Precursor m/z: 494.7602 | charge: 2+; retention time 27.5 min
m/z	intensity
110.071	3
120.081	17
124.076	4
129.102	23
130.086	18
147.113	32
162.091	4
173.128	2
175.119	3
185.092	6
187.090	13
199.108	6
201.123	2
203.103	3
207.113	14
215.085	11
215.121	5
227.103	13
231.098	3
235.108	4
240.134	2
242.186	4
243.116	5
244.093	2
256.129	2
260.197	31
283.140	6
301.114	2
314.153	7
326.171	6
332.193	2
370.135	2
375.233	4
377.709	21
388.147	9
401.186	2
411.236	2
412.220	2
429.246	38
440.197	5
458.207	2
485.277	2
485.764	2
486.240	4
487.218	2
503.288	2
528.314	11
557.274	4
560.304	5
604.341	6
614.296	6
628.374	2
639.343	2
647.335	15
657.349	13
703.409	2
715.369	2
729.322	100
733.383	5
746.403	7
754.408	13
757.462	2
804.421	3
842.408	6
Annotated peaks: none
ID: no confident match

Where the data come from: The sample originates from Homo sapiens. The digesting enzyme was trypsin. Fragment spectra were generated by HCD and measured on Orbitrap Fusion Lumos.